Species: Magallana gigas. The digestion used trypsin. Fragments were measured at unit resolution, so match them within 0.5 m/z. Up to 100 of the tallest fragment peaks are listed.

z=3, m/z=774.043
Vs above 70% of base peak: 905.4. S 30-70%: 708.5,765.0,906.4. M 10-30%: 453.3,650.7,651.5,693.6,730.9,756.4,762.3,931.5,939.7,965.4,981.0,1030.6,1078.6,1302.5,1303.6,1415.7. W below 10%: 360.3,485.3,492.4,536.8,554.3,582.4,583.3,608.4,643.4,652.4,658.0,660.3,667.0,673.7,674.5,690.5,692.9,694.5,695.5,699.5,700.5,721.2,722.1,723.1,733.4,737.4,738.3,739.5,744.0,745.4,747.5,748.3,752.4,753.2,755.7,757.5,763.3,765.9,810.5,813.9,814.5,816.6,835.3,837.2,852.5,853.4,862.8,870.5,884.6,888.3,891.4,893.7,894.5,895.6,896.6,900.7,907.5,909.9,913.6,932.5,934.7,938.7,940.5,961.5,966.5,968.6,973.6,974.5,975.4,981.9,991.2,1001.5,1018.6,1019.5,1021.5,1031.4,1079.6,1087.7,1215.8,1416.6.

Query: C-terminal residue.
K (lysine).

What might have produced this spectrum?
EPLLSSESSAADDIPDYAVVNK
Probability: 0.99

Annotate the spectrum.
y3 (360.3) | b4 (453.3) | y6 (693.6) | y6 isotope (694.5) | b14-H2O++ (699.5) | b14++ (708.5) | b7 (756.4) | b7 isotope (757.5) | y8 (905.4) | y8 isotope (906.4) | b18++ (931.5) | b19++ (981.0) | y9 (1018.6) | y9 isotope (1019.5) | b20++ (1030.6) | b21-H2O++ (1078.6) | b13 (1302.5) | b13 isotope (1303.6) | b14 (1415.7) | b14 isotope (1416.6)

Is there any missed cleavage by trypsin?
None.

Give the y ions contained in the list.
y3, y6, y8 and y9.